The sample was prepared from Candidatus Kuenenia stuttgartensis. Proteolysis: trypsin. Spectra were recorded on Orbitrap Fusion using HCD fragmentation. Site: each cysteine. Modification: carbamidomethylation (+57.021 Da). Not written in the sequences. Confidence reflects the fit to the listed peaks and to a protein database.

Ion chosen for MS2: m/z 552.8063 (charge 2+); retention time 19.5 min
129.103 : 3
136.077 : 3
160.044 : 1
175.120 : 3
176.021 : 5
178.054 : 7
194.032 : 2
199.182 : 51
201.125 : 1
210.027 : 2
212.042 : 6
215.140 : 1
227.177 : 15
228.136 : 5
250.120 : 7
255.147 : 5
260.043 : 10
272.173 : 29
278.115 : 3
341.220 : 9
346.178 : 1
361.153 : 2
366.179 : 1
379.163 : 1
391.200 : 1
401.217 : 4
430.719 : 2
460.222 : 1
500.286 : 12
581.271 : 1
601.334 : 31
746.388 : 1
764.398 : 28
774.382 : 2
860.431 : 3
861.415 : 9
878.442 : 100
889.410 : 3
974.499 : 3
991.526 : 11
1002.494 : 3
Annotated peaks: y1 175.12, y2 272.17, y3 401.22, y4 500.29, y5 601.33, y6 764.40, y7 878.44, y8 991.53, b2 227.18, b3 341.22, y2-NH3 255.15, y6-H2O 746.39, y7-H2O 860.43, y7-NH3 861.42, y7-H2O²⁺ 430.72, y8-NH3 974.50, a2 199.18, int. TV 201.13, int. IN 228.14, int. NY-CO 250.12, int. NY 278.12, int. NYT-H2O 361.15, int. NYT 379.16, int. INY 391.20, imm Y 136.08
Best match: IINYTVEPR
Est. probability: 99%
Other contenders: -
PTMs: none
Calculated mass: 1103.5975 Da
Share of listed intensity explained: 87%
Backbone bonds with an ion: 8 of 8
Measured neutral mass: 1103.598 Da